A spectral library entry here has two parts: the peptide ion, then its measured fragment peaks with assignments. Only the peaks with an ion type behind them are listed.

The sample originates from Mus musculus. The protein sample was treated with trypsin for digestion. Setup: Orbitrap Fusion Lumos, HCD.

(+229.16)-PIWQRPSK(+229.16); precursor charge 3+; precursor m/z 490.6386
159.092 = 0.23 <imm. W> | 230.170 = 0.96 <tag ion> | 280.684 = 0.10 <y3²⁺> | 350.221 = 0.06 <y4-NH3²⁺> | 376.276 = 0.47 <y1> | 412.312 = 0.23 <a2>
440.307 = 0.60 <b2> | 455.777 = 0.14 <b5²⁺> | 463.308 = 0.26 <y2> | 484.636 = 0.04 <precursor-H2O³⁺> | 515.803 = 0.11 <y6²⁺> | 542.350 = 0.05 <y3-H2O>
560.360 = 1.00 <y3> | 572.345 = 0.07 <y7²⁺> | 598.391 = 0.11 <a3> | 626.386 = 0.25 <b3> | 699.434 = 0.18 <y4-NH3> | 754.444 = 0.14 <b4>
827.492 = 0.10 <y5-NH3> | 893.518 = 0.10 <b5-NH3> | 1013.570 = 0.07 <y6-NH3> | 1030.600 = 0.07 <y6>
Probability: 99%

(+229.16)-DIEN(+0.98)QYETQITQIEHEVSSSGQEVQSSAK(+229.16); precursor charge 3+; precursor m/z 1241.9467
136.076 = 0.16 <imm. Y> | 230.113 = 0.27 <internal TQ> | 230.170 = 0.48 <tag ion> | 267.109 = 0.28 <internal EH> | 345.197 = 0.42 <b1> | 376.276 = 0.58 <y1>
396.151 = 0.13 <internal EHE> | 447.313 = 0.32 <y2> | 458.281 = 0.23 <b2> | 534.346 = 0.32 <y3> | 587.324 = 0.32 <b3> | 621.377 = 0.56 <y4>
702.351 = 0.87 <b4> | 749.436 = 0.56 <y5> | 830.410 = 0.80 <b5> | 848.504 = 0.42 <y6> | 894.948 = 0.13 <y15²⁺> | 965.475 = 0.14 <a6>
977.545 = 0.33 <y7> | 993.473 = 0.64 <b6> | 1037.002 = 0.21 <b15²⁺> | 1101.525 = 0.68 <b16²⁺> | 1122.516 = 1.00 <b7> | 1151.058 = 0.26 <b17²⁺>
1162.626 = 0.32 <y9> | 1205.552 = 0.16 <b8-H2O> | 1223.565 = 0.31 <b8> | 1249.658 = 0.31 <y10> | 1323.626 = 0.13 <a9> | 1333.613 = 0.26 <b9-H2O>
1336.690 = 0.38 <y11> | 1351.623 = 0.71 <b9> | 1406.696 = 0.13 <y12-NH3> | 1423.721 = 0.87 <y12> | 1464.704 = 0.51 <b10> | 1522.787 = 0.46 <y13>
1547.741 = 0.17 <b11-H2O> | 1565.757 = 0.25 <b11> | 1651.835 = 0.32 <y14> | 1675.800 = 0.13 <b12-H2O> | 1693.813 = 0.20 <b12> | 1788.885 = 0.21 <y15>
1806.895 = 0.18 <b13> | 1917.931 = 0.16 <y16> | 1935.941 = 0.24 <b14>
Probability: 99%

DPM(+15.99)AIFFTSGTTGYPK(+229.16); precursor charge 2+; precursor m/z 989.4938
120.081 = 0.03 <imm. F> | 136.076 = 0.01 <imm. Y> | 185.092 = 0.02 <a2> | 191.085 = 0.02 <internal M(+15.99)A-CO> | 213.087 = 0.02 <b2> | 219.080 = 0.04 <internal M(+15.99)A>
230.170 = 0.14 <tag ion> | 245.095 = 0.13 <internal PM(+15.99)> | 296.124 = 0.06 <b3-CH4SO> | 316.133 = 0.12 <internal PM(+15.99)A> | 332.164 = 0.03 <internal M(+15.99)AI> | 342.112 = 0.06 <b3-H2O>
360.123 = 0.25 <b3> | 367.161 = 0.06 <b4-CH4SO> | 376.276 = 0.12 <y1> | 403.165 = 0.07 <a4> | 413.149 = 0.03 <b4-H2O> | 429.217 = 0.06 <internal PM(+15.99)AI>
431.160 = 0.45 <b4> | 473.329 = 1.00 <y2> | 480.246 = 0.03 <b5-CH4SO> | 516.249 = 0.06 <a5> | 544.244 = 0.12 <b5> | 576.285 = 0.01 <internal PM(+15.99)AIF>
627.314 = 0.02 <b6-CH4SO> | 636.392 = 0.08 <y3> | 691.312 = 0.05 <b6> | 693.414 = 0.16 <y4> | 794.461 = 0.11 <y5> | 895.508 = 0.06 <y6>
934.520 = 0.01 <y7-H2O> | 952.530 = 0.10 <y7> | 1021.551 = 0.02 <y8-H2O> | 1039.562 = 0.13 <y8> | 1122.600 = 0.02 <y9-H2O> | 1140.610 = 0.12 <y9>
1269.667 = 0.02 <y10-H2O> | 1287.678 = 0.10 <y10> | 1416.735 = 0.02 <y11-H2O> | 1434.746 = 0.11 <y11> | 1547.828 = 0.01 <y12>
Probability: 99%

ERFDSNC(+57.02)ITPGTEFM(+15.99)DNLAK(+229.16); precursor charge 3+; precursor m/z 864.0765
120.081 = 0.31 <imm. F> | 230.170 = 0.38 <tag ion> | 238.118 = 0.12 <internal TPG-H2O> | 256.129 = 0.13 <internal TPG> | 269.124 = 0.08 <b2-NH3> | 357.177 = 0.10 <internal TPGT>
376.276 = 0.71 <y1> | 385.172 = 0.14 <internal PGTE> | 447.313 = 1.00 <y2> | 548.247 = 0.18 <b4> | 560.397 = 0.32 <y3> | 635.280 = 0.08 <b5>
674.439 = 0.32 <y4> | 749.321 = 0.18 <b6> | 789.467 = 0.34 <y5> | 872.503 = 0.15 <y6-CH4SO> | 881.357 = 0.17 <a7> | 909.352 = 0.32 <b7>
936.501 = 0.09 <y6> | 994.441 = 0.42 <a8> | 1019.570 = 0.13 <y7-CH4SO> | 1022.436 = 0.18 <b8> | 1095.489 = 0.46 <a9> | 1105.474 = 0.23 <b9-H2O>
1123.484 = 0.38 <b9> | 1277.555 = 0.08 <b11> | 1403.738 = 0.14 <y11-CH4SO>
Probability: 99%